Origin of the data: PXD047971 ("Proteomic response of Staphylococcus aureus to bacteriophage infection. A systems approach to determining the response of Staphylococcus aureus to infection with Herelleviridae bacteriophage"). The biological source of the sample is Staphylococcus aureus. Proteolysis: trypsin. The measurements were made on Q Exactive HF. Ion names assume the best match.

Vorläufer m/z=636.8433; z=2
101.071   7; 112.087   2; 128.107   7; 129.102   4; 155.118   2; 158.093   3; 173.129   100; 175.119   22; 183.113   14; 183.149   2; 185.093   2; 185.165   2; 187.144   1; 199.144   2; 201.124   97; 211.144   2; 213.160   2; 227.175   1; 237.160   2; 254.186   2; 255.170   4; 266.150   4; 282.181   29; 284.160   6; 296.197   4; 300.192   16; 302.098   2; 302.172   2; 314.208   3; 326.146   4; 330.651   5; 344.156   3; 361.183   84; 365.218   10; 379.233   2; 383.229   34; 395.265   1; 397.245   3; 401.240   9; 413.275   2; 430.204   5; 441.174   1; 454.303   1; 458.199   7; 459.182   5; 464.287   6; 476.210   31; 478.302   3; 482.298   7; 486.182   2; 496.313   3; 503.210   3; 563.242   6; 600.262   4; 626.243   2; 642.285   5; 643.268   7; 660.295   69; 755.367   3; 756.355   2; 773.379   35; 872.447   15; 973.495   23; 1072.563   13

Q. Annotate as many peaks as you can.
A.
y1 +R 175.119
y3 +GE 361.183
y4 +N[Deamidated] 476.210
y5 +S 563.242
y6 +P 660.295
y6^2+ 330.651
y7 +L 773.379
y8 +V 872.447
y9 +T 973.495
y10 +V 1072.563
b2 +TV 201.124
b3 +V 300.192
b4 +T 401.240
y1-NH3 158.093
y3-NH3 344.156
y4-H2O 458.199
y4-NH3 459.182
y6-H2O 642.285
y6-NH3 643.268
y7-H2O 755.367
y7-NH3 756.355
b2-H2O 183.113
b3-H2O 282.181
b4-H2O 383.229
b5-H2O 482.298
a2 173.129
LP-CO internal 183.149
PS internal 185.093
VL-CO internal 185.165
VV internal 199.144
LP internal 211.144
VL internal 213.160
TVL-H2O internal 296.197
N[Deamidated]GE internal 302.098
TVL internal 314.208
VLPS internal 397.245
VTVL internal 413.275
PSN[Deamidated]GE internal 486.182
imm. R-NH3 112.087

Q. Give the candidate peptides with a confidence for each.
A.
#1 TVVTVLPSN[Deamidated]GER (confidence 0.99)

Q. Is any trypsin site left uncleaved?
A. No site was missed.

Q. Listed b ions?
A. b2, b3 and b4.

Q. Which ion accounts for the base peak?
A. The peak at m/z 173.129 is assigned to a2, which represents the first 2 residues (TV), charge 1+, minus CO.